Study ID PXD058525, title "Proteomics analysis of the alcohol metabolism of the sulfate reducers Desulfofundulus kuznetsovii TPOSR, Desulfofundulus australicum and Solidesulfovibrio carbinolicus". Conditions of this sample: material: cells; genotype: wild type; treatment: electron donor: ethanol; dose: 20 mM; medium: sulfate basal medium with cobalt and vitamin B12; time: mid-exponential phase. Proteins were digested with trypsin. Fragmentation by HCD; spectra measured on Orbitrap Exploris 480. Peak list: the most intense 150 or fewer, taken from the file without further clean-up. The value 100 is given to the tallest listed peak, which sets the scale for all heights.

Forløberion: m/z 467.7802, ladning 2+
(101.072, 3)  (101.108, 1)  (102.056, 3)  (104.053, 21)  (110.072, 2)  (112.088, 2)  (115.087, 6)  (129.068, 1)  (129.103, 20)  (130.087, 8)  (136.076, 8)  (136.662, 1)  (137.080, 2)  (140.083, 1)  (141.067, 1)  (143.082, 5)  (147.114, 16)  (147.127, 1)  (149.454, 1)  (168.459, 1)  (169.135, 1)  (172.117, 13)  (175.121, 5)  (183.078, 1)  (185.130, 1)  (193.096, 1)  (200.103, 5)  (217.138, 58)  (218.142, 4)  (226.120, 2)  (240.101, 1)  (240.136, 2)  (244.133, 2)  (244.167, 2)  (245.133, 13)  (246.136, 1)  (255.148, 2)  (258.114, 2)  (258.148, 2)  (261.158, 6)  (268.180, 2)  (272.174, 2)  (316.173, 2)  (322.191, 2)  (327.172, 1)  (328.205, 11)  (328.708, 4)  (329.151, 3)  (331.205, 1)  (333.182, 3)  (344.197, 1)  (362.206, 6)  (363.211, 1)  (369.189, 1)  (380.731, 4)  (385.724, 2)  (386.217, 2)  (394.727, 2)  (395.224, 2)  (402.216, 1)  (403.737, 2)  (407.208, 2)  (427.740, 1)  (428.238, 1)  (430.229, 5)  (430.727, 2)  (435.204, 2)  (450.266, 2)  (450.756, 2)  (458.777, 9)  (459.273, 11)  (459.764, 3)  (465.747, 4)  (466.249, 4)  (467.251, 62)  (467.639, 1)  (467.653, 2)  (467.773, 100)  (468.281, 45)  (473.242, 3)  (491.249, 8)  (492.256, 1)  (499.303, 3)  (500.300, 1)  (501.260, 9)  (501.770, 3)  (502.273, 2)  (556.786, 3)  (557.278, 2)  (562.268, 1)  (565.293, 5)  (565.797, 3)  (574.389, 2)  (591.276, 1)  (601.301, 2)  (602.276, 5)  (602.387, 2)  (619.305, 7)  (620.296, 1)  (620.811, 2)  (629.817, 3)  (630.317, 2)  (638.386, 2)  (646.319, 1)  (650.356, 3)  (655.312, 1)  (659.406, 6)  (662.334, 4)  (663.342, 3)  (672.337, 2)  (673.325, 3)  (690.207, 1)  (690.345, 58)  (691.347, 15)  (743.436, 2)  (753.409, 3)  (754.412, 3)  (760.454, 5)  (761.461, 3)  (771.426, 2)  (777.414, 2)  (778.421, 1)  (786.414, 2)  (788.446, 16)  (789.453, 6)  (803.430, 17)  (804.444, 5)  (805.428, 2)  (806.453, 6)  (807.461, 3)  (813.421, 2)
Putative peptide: KRFGLGEK
Conf.: 0.95
Modifications: none
Chemical formula: C42H71N13O11
Calculated monoisotopic mass: 933.5396 Da
Error: +6.7 ppm
Intensity explained: 18%
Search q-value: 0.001
Protein: RNA polymerase sigma factor SigA (sigA, A0A4P6I173)
Residues: 536-543
Peak labels:
101.108: a1
102.056: imm(E)
112.088: imm(R-NH3)
129.103: y1-H2O
130.087: y1-NH3
147.114: y1
258.148: y2-H2O
268.180: b2-NH3
333.182: y3
385.724: b7-H2O^2
386.217: b7-NH3^2
394.727: b7^2
403.737: y7^2
458.777: p-H2O^2
459.273: p-NH3^2
574.389: a5
602.387: b5
650.356: y6
659.406: b6
760.454: a7
761.461: a7 iso1
771.426: b7-NH3
788.446: b7
789.453: b7 iso1
806.453: y7
807.461: y7 iso1